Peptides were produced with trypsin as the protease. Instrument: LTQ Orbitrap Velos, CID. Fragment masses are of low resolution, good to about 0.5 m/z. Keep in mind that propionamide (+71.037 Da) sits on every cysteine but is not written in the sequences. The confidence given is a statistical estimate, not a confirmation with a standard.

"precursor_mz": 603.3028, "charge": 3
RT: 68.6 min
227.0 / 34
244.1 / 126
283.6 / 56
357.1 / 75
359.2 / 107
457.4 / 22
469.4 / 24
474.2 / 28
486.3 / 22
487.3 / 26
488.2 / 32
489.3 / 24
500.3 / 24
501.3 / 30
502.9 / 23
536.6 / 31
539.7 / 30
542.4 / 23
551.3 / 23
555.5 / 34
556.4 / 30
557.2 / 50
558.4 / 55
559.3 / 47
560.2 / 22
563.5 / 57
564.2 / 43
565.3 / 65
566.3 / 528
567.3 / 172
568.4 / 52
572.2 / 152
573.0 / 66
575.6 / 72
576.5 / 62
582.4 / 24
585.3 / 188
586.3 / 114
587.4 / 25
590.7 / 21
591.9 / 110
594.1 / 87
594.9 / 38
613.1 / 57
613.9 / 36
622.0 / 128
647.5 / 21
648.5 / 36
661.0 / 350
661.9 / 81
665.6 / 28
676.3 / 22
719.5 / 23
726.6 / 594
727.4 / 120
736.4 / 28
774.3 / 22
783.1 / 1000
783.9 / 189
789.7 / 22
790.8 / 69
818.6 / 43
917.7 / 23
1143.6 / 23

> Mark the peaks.
y3 +FFR 469.4
y4 +P 566.3
y6 +AV 736.4
y11^2 661.0
y12^2 +M 726.6
y13^2 +L 783.1
b2 +DQ 244.1
b3 +L 357.1
b4 +M 488.2
b10 1143.6
b10^2 572.2
b11^2 +V 622.0
b2-17 227.0
y4 isotope 567.3

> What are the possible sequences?
DQLMGLHYNAVPFFR [0.99]

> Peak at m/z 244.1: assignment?
mz=244.1; ion=b2; description=the first 2 residues (DQ), charge 1+